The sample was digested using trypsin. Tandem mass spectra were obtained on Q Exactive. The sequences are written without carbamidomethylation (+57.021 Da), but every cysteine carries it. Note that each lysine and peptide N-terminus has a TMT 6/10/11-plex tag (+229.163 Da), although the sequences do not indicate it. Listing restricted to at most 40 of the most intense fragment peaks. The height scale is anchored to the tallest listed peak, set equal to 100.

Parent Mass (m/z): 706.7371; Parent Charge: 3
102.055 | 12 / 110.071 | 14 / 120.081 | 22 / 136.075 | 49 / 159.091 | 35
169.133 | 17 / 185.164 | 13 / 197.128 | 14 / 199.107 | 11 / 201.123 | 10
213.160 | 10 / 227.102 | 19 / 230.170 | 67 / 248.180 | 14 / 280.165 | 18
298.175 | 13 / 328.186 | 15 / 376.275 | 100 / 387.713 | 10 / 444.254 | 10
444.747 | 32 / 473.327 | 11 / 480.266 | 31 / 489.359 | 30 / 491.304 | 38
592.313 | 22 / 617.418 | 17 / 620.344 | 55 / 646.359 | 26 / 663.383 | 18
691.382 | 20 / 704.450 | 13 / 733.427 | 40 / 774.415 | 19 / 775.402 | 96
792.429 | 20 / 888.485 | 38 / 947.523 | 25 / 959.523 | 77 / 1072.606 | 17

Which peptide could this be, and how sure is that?
SLTDELALVDVLEDK (prob. 0.99)

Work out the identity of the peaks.
imm. E at 102.055 | internal LV-28 at 185.164 | internal LV at 213.160 | intact tag at 230.170 | internal LVD at 328.186 | y1 at 376.275 | y2 at 491.304 | y3 at 620.344 | b4 at 646.359 | y4 at 733.427 | b5 at 775.402 | b6 at 888.485 | y6 at 947.523 | b7 at 959.523 | b8 at 1072.606
Apparently also in the isolation window: SSSTVTLGCLVSSYMPEPVTVTWNSGALK/5 at m/z 706.77, with y2 at 489.359 | b4 at 592.313 | y4 at 617.418 | b5 at 691.382 | y5 at 704.450 | b6 at 792.429